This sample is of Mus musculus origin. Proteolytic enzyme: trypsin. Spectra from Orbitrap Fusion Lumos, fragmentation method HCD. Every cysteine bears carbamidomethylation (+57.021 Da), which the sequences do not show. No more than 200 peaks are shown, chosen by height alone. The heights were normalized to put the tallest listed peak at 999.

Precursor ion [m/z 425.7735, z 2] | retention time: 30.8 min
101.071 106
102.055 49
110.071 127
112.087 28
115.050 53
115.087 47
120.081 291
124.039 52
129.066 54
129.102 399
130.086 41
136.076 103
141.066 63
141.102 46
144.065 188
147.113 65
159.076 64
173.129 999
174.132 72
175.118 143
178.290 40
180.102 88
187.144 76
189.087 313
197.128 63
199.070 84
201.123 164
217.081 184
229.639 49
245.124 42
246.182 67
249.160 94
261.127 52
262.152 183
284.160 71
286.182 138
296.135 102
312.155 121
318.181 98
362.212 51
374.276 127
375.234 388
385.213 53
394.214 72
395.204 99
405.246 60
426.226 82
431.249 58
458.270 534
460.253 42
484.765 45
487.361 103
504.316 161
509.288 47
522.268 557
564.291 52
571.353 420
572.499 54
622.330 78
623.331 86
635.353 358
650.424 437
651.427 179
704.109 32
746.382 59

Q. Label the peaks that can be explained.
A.
ion	m/z
y1-H2O	129.102
y1-NH3	130.086
imm. Y	136.076
y1	147.113
a2	173.129
a2 isotope	174.132
b2	201.123
y2	246.182
y3	374.276
y4	487.361
internal-VYIK	504.316
y5	650.424
y5 isotope	651.427

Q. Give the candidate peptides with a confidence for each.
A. TVYIKVK
ID confidence: confident, 99%